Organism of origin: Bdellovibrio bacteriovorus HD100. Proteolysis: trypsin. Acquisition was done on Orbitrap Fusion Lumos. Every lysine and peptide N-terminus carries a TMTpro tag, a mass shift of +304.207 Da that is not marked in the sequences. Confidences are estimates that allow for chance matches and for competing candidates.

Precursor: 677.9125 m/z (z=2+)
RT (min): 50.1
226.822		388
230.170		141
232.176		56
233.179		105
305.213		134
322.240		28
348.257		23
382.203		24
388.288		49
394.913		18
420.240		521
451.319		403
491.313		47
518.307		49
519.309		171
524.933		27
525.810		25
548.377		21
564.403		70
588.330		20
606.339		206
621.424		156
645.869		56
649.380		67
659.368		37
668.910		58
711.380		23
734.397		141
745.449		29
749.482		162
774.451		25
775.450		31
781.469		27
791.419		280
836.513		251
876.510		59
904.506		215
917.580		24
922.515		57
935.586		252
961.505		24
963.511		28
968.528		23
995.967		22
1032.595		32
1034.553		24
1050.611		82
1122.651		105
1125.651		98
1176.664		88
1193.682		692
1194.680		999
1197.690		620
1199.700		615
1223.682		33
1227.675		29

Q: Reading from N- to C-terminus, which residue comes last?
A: K, lysine.

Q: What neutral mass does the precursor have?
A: 1353.810 Da = 2 × (m/z − 1.00728).

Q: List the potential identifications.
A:
- DVSAGGLK | almost certain, 98%

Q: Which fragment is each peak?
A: 420.240 b(1) | 451.319 y(1) | 791.419 b(6) | 935.586 y(7) | 836.513 y(6) | 904.506 b(7) | 606.339 b(3) | 519.309 b(2) | 749.482 y(5) | 621.424 y(3) | 734.397 b(5) | 305.213 intact tag | 564.403 y(2) | 876.510 a(7) | 668.910 precursor-H2O++ | 491.313 a(2) | 659.368 b(4)-H2O | 917.580 y(7)-H2O | 588.330 b(3)-H2O

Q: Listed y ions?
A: y1, y2, y3, y5, y6 and y7.

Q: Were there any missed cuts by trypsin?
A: Missed sites: 0.

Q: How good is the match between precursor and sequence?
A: -0.6 ppm, based on a calculated m/z of 677.9129.

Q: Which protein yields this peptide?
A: PilZ domain-containing protein (Bd2717, Q6MJQ3), residues 145 to 152.